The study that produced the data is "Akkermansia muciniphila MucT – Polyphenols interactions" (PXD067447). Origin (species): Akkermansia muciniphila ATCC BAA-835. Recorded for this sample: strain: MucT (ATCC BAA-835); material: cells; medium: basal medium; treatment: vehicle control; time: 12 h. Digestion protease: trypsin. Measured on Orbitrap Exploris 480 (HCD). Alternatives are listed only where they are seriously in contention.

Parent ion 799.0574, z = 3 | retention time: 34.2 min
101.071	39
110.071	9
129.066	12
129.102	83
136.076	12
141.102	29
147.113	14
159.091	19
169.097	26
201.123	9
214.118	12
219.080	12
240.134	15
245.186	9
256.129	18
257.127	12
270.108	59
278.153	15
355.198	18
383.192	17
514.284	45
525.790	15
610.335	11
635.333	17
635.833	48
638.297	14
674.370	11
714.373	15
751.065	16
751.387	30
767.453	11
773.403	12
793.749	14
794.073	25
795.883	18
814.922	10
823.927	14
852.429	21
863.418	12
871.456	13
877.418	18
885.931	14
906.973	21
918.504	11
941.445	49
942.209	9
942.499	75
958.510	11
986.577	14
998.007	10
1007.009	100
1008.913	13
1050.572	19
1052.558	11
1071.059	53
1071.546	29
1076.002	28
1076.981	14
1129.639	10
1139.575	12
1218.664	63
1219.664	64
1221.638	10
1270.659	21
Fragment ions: y2 245.186, y5 514.284, b2 219.080, b15^2 795.883, b16^2 877.418, b17^2 941.445, b20^2 1076.002, imm Q 101.071, imm Y 136.076
ID: SMVKEVTDRFPDGAGYQPGDIL, probability 0.60
Observed mass: 2394.150 Da
Another precursor seems to contribute: GAQKEAAERFGISTVTISSWMK (3+), giving b2 129.066, y1 147.113, b3 257.127, y2 278.153, y5 638.297, y7 852.429, y10 1139.575